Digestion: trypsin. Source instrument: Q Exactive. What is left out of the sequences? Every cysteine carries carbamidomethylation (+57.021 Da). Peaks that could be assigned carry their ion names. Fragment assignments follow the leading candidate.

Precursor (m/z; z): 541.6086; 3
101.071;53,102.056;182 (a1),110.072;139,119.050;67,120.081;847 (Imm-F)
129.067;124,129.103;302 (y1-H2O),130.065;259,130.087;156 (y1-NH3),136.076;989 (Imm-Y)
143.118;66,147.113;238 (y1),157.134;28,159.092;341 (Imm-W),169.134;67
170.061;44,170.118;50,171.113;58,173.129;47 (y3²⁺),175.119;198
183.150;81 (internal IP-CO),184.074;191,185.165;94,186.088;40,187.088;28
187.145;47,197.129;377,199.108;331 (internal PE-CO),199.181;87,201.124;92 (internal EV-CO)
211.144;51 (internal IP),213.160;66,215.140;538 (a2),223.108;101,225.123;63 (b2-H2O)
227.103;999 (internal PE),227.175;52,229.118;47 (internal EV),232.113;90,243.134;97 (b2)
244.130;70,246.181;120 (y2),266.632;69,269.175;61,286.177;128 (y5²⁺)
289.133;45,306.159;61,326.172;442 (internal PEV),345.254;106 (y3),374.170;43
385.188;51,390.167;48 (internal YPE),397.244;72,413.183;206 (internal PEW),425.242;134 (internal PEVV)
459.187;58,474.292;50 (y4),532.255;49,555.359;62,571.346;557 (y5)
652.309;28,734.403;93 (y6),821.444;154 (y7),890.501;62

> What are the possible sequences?
EIPEWFSYPEVVK
Assignment confidence: confident
Other candidates: none in contention

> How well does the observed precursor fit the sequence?
The theoretical value, m/z 541.6082, yields a relative error of +0.7 ppm.

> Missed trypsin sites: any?
Count: 0.

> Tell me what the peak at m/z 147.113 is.
At m/z 147.113 the ion is y1, which denotes the last residue (K), charge 1+.